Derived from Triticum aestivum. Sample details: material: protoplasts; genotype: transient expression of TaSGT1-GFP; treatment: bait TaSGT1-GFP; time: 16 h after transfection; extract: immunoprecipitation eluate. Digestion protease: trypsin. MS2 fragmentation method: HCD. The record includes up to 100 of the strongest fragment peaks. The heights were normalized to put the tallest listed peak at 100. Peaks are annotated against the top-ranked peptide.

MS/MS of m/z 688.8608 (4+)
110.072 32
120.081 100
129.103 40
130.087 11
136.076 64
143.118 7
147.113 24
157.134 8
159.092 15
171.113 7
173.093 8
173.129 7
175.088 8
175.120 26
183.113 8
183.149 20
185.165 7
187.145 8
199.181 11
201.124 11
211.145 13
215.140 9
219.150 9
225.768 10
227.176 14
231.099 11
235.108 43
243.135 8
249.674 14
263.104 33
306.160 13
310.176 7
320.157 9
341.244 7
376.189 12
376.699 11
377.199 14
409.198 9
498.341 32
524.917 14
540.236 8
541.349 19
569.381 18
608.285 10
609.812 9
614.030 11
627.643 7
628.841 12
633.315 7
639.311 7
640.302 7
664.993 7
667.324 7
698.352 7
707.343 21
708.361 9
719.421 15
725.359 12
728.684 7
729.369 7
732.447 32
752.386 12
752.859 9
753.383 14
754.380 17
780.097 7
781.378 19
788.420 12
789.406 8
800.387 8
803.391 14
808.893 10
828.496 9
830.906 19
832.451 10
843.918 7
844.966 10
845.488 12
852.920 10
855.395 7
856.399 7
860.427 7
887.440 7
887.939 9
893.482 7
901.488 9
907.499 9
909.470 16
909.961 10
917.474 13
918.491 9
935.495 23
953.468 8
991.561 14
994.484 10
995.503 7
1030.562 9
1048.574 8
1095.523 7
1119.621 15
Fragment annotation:
175.120 y1
498.341 y4
249.674 y4²⁺
569.381 y5
732.447 y6
667.324 y11²⁺
752.859 y13²⁺
803.391 y14²⁺
852.920 y15²⁺
909.470 y16²⁺
725.359 b6
935.495 b8
1048.574 b9
828.496 y7-NH3
843.918 y15-H2O²⁺
608.285 b5-H2O
707.343 b6-H2O
917.474 b8-H2O
1030.562 b9-H2O
231.099 a2
907.499 a8
120.081 imm F
136.076 imm Y
Ranked matches:
1. EENPRVPIIVTGNDFSTLYAPLIR and a potassium ion in place of a proton (+37.956 Da), position not fixed by the fragments - 40%
2. other - 60%
Measured neutral mass: 2751.414 Da